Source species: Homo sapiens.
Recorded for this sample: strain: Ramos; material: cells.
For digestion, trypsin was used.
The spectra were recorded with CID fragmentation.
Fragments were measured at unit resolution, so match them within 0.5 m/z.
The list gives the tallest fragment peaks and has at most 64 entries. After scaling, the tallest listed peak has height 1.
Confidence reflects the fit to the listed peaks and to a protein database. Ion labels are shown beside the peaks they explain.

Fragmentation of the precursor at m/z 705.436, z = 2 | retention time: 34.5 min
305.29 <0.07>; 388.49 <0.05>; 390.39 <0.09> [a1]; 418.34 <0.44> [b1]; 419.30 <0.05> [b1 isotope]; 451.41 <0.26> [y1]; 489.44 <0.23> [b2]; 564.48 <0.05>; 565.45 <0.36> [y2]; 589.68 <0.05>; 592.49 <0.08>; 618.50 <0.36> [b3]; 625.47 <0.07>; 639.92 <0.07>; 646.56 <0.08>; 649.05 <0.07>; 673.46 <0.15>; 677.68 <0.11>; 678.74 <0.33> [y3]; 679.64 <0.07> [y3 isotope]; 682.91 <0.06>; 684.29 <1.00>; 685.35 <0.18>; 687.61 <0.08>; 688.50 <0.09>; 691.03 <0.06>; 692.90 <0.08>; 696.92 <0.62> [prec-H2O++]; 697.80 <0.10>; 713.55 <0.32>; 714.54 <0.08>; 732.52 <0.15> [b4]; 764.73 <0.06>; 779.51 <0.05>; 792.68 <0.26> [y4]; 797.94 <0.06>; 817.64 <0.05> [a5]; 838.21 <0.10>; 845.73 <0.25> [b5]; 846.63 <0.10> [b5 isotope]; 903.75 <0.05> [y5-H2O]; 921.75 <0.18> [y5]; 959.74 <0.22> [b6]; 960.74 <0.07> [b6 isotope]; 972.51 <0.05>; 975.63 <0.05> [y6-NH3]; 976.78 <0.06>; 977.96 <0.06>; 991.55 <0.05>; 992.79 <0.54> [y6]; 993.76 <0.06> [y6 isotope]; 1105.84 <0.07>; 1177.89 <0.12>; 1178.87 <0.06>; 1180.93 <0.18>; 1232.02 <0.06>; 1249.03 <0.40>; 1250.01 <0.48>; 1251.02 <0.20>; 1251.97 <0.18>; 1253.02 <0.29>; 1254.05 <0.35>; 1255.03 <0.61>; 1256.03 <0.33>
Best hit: [TMTpro]-LAENINK[TMTpro] (firm)
PTMs: a TMTpro tag on the N-terminus and a TMTpro tag on K7
Elemental formula: C50[13C]14H110N12[15N]4O18
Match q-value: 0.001
Species: Homo sapiens
Stretches of unproven order: none